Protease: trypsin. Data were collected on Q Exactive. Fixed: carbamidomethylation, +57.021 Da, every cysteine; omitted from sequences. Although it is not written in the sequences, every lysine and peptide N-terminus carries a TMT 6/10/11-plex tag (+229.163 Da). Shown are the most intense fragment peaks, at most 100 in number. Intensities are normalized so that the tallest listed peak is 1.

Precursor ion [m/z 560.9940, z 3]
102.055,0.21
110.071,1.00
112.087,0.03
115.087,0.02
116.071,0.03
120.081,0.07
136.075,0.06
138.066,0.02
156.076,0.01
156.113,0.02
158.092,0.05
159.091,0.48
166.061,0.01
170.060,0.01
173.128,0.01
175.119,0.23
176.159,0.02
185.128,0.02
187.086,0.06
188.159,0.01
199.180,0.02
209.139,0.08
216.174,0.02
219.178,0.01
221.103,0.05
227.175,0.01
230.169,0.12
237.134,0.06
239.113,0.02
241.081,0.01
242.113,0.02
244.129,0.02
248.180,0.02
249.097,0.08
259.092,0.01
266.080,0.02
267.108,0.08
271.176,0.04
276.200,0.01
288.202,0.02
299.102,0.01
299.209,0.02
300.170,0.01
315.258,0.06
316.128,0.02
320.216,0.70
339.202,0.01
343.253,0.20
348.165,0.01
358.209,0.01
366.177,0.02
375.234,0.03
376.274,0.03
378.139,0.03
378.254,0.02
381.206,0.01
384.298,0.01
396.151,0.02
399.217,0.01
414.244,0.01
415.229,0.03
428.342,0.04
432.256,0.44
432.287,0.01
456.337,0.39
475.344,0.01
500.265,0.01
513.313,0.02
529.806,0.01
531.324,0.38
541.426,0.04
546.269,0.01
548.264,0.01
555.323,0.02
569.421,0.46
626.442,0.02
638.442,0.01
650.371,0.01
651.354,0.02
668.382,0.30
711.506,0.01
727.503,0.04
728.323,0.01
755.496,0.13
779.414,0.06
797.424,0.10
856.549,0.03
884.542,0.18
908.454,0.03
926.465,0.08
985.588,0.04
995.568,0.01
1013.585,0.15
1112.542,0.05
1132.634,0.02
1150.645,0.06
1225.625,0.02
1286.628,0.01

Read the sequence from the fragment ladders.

Neutral mass 1679.960 Da (precursor m/z 560.9940, 3+).

y ions read from the C-terminal end; the starting point is water plus a proton (19.018):
y1 175.119: +156.101 = R
y2 288.202: +113.083 = L/I
y3 375.234: +87.032 = S
y4 432.256: +57.022 = G
y5 531.324: +99.068 = V
y6 668.382: +137.058 = H
y7 797.424: +129.042 = E
y8 926.465: +129.041 = E
y9 1112.542: +186.077 = W
y10 1225.625: +113.083 = L/I
Last y ion to MH+: 455.34 = a gap consistent with L/I + L/I, after taking off the terminal +229.16

b fragments, read from the N-terminus, starting with one proton (1.007):
b1 343.253: +342.246 = L/I with the terminal +229.16
b2 456.337: +113.084 = L/I
b3 569.421: +113.084 = L/I
b4 755.496: +186.075 = W
b5 884.542: +129.046 = E
b6 1013.585: +129.043 = E
b7 1150.645: +137.060 = H

So the match is LLLWEEHVGSLR, and its mass works out to 1679.956 Da. Caveat: nothing in these steps tells L from I.

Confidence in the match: confident
Fragment annotation: y1+ (175.12); y2+ (288.20); y3+ (375.23); y4+ (432.26); y5+ (531.32); y6+ (668.38); y7+ (797.42); y7++ (399.22); y8+ (926.47); y9+ (1112.54); y10+ (1225.63); b1+ (343.25); b2+ (456.34); b3+ (569.42); b4+ (755.50); b5+ (884.54); b6+ (1013.59); b7+ (1150.65); y1-NH3+ (158.09); y2-NH3+ (271.18); y3-NH3+ (358.21); y4-H2O+ (414.24); y4-NH3+ (415.23); y5-H2O+ (513.31); y6-H2O+ (650.37); y6-NH3+ (651.35); y7-H2O+ (779.41); y8-H2O+ (908.45); y9-NH3++ (548.26); b6-H2O+ (995.57); b7-H2O+ (1132.63); a1+ (315.26); a2+ (428.34); a3+ (541.43); a4+ (727.50); a5+ (856.55); a6+ (985.59); LL-CO internal (199.18); HV-CO internal (209.14); LL internal (227.18); HV internal (237.13); EH-CO internal (239.11); EE-H2O internal (241.08); VGS internal (244.13); EH-H2O internal (249.10); EE internal (259.09); EH internal (267.11); LW internal (300.17); WE internal (316.13); EHV-H2O internal (348.17); EHV internal (366.18); EEH-H2O internal (378.14); EEH internal (396.15); Imm-E (102.06); Imm-H (110.07); Imm-R-NH3 (112.09); Imm-W (159.09); cleaved tag (230.17)